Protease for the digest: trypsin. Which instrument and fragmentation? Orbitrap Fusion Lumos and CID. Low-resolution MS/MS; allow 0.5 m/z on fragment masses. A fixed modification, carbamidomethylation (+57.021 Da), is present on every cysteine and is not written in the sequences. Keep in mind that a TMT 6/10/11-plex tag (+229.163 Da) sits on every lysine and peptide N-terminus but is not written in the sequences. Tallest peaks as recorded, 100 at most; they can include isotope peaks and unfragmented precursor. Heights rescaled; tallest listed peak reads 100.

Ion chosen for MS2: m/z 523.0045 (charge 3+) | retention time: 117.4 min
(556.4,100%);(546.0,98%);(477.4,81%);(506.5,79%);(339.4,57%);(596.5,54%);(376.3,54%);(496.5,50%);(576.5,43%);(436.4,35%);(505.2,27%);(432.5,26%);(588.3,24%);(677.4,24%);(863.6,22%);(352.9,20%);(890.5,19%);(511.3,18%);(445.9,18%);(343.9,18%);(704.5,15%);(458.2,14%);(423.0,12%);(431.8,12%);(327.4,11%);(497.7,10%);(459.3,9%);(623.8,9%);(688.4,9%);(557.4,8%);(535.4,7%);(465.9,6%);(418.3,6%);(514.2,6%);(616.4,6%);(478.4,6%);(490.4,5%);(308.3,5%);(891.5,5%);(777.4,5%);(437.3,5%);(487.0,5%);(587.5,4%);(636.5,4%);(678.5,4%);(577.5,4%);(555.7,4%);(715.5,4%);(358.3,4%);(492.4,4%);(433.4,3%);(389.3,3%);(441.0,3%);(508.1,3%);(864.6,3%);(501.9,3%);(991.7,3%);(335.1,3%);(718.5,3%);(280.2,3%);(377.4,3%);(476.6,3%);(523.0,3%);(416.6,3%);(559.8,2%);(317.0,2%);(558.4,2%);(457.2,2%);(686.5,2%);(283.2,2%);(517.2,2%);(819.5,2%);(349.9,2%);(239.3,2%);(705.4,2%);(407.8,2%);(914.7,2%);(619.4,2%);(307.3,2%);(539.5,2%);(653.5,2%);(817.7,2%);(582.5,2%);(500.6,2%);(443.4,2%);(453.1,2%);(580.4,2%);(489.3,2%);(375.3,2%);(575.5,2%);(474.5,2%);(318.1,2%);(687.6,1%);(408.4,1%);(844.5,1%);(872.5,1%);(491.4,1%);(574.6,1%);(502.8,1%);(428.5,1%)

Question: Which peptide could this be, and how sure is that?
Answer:
1. AAAIPPIQVTK (confidence 99%)

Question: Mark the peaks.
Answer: {"327.4": "b(5)^2", "352.9": "y(4)^2", "376.3": "y(1)", "377.4": "y(1) M+1", "432.5": "b(7)^2", "458.2": "y(6)^2", "477.4": "y(2)", "478.4": "y(2) M+1", "496.5": "b(8)^2", "506.5": "y(7)^2", "546.0": "b(9)^2", "556.4": "b(4)", "557.4": "b(4) M+1", "576.5": "y(3)", "577.5": "y(3) M+1", "596.5": "b(10)^2", "653.5": "b(5)", "686.5": "y(4)-18", "704.5": "y(4)", "705.4": "y(4) M+1", "863.6": "b(7)", "864.6": "b(7) M+1", "991.7": "b(8)"}

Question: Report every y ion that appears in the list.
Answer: y1, y2, y3, y4, y6 and y7.